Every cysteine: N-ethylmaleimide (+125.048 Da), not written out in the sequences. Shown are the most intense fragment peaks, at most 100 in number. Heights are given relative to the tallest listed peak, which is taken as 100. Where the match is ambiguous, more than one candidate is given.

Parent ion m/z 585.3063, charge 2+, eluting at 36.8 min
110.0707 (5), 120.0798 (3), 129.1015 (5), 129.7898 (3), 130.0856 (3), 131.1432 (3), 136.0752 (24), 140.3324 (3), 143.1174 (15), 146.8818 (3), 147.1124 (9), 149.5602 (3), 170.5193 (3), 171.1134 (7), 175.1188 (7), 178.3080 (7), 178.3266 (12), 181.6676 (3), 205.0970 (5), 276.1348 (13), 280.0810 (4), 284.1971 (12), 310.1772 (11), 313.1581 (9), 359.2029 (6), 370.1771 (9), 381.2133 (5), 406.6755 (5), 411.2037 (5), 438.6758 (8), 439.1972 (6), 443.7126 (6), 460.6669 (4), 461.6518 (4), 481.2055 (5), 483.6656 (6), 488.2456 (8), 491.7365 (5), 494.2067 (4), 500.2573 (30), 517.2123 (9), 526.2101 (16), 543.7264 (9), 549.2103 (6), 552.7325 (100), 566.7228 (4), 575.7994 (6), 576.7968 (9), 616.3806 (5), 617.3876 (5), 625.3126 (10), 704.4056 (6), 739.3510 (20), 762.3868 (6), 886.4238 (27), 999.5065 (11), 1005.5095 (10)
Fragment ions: 500.2573 y8++, 886.4238 y7, 739.3510 y6, 143.1174 a2, 284.1971 b3, 999.5065 y8, 625.3126 y5, 313.1581 y5++, 576.7968 precursor-NH3++, 370.1771 y6++, 488.2456 y4, 175.1188 y1, 171.1134 b2, 443.7126 y7++, 359.2029 y3, 110.0707 immonium H, 491.7365 y8-NH3++, 120.0798 immonium F
Putative peptide: GILFNHESPR (99%)
Precursor error: -0.7 ppm; Explained intensity: 37%; Backbone bonds with an ion: 7 of 9; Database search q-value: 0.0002

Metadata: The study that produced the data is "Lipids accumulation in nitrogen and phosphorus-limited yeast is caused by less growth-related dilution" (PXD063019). Species listed for the study: Yarrowia lipolytica and Rhodotorula toruloides. Experimental condition: strain: IFO0880; material: cells; method: label-free data-dependent acquisition, Orbitrap Fusion Lumos. The proteins had been digested by trypsin. The method of fragmentation was HCD.